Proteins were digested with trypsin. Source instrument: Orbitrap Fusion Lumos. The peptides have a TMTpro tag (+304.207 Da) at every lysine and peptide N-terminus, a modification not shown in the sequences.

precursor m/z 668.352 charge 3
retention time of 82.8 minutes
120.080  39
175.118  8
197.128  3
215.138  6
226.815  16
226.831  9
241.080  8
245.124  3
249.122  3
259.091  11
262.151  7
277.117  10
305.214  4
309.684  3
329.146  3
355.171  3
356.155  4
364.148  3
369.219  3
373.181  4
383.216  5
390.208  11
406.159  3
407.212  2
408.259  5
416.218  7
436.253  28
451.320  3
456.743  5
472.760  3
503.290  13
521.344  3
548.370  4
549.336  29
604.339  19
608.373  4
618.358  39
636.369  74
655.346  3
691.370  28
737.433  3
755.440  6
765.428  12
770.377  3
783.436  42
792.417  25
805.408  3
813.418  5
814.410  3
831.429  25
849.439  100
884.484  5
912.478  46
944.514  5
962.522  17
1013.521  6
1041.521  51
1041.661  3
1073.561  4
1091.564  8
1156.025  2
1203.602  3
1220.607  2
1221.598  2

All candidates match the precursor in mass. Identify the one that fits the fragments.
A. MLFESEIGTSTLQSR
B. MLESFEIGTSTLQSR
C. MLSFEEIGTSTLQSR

Selected: C, MLSFEEIGTSTLQSR. Matched b and y ions by option: 14 for A, 15 for B and 17 for C.

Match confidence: 99%
Explained peaks: y1 175.118, y2 262.151, y3 390.208, y4 503.290, y5 604.339, y6 691.370, y7 792.417, y8 849.439, y9 962.522, y10 1091.564, y11 1220.607, b1 436.253, b2 549.336, b3 636.369, b4 783.436, b5 912.478, b6 1041.521, y2-NH3 245.124, y3-NH3 373.181, y8-H2O 831.429, y8-H2O 2+ 416.218, y9-H2O 944.514, y9-H2O 2+ 472.760, y10-H2O 1073.561, b3-H2O 618.358, b4-H2O 765.428, a1 408.259, a2 521.344, a3 608.373, a4 755.440, a5 884.484, a6 1013.521, internal TL-H2O 197.128, internal TL 215.138, internal EE-H2O 241.080, internal FE-CO 249.122, internal EE 259.091, internal FE 277.117, internal SFE 364.148, internal FEE 406.159, imm. F 120.080, tag ion 305.214